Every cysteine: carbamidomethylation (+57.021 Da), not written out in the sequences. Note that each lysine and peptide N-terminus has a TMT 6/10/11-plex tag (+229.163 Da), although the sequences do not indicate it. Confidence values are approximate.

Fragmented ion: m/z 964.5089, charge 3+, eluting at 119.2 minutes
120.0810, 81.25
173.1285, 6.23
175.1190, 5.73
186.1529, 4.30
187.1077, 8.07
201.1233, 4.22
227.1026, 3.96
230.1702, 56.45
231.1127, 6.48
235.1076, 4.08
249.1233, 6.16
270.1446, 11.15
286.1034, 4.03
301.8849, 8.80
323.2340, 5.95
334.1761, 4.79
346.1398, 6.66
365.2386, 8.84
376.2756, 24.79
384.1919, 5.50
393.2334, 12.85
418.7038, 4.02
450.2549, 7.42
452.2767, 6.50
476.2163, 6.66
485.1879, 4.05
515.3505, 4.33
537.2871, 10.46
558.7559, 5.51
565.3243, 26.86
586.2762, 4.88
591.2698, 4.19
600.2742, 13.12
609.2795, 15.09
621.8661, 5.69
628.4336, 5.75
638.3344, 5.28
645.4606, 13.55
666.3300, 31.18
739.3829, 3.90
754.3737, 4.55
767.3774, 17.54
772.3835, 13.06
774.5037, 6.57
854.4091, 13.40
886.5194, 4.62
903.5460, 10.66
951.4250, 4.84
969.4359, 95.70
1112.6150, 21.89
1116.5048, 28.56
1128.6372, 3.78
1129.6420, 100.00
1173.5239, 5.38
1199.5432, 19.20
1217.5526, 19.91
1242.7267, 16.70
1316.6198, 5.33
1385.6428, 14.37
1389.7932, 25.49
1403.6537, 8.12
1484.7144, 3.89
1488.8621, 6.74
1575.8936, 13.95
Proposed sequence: YGSETSDFTVSVFIPEEELRK
Assignment confidence: 99%
Modified residues: only the fixed ones
Formula: C125[13C]8H205N27[15N]2O42
Precursor mass error: +1.5 ppm
Share of listed intensity explained: 86%
Protein match: Myomesin-1 (Myom1, Q62234)
Protein positions: 1634-1654
Observed mass: 2890.505 Da
Order not fixed by the main ion series: P15-E16, L19-R20
What each peak is: y7 = 1129.6420; b7 = 969.4359; immonium F = 120.0810; intact tag = 230.1702; b4 = 666.3300; b8 = 1116.5048; y7++ = 565.3243; y9 = 1389.7932; y1 = 376.2756; y7-NH3 = 1112.6150; b9 = 1217.5526; b9-H2O = 1199.5432; b5 = 767.3774; y8 = 1242.7267; b11-H2O = 1385.6428; y11 = 1575.8936; y3 = 645.4606; b6 = 854.4091; b1 = 393.2334; y5 = 903.5460; b3 = 537.2871; a1 = 365.2386; b11 = 1403.6537; int. VS = 187.1077; b2 = 450.2549; y10 = 1488.8621; y4 = 774.5037; y5++ = 452.2767; int. FT-H2O = 231.1127; int. TV-CO = 173.1285; int. FT = 249.1233; y3++ = 323.2340; y3-NH3 = 628.4336; y8++ = 621.8661; b10 = 1316.6198; a4 = 638.3344; b7-H2O = 951.4250; int. SVF = 334.1761; y5-NH3 = 886.5194; int. PEEELR = 754.3737; y2-NH3 = 515.3505; int. TV = 201.1233; int. PEEE = 485.1879; int. PE = 227.1026; a5 = 739.3829; b12-H2O = 1484.7144

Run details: Source species: Mus musculus. Sample conditions: material: heart; mixed conditions: sexes and strains or genotypes in one TMT set; fraction: 3. For digestion, trypsin was used. Recorded with HCD fragmentation (instrument: Q Exactive HF).